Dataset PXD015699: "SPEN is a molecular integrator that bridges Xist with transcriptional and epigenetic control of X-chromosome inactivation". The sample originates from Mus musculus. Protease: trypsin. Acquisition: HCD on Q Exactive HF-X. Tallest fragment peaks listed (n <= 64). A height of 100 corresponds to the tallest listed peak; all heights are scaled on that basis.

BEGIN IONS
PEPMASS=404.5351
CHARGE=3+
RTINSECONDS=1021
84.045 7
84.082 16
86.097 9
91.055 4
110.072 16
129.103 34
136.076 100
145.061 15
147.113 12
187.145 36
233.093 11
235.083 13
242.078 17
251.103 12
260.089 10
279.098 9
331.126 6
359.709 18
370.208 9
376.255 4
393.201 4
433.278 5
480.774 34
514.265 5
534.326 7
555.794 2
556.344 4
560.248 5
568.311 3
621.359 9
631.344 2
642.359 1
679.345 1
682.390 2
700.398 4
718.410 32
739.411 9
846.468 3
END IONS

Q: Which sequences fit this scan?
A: YDSGAPSTGTKK
How sure: confident

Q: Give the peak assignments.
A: 84.082 K-NH3 immonium | 129.103 y1-H2O | 136.076 Y immonium | 145.061 SG internal | 147.113 y1 | 242.078 DSG-H2O internal | 251.103 a2 | 260.089 DSG internal | 279.098 b2 | 331.126 DSGA internal | 359.709 y7 2+ | 376.255 y3 | 433.278 y4 | 534.326 y5 | 621.359 y6 | 700.398 y7-H2O | 718.410 y7 | 846.468 y9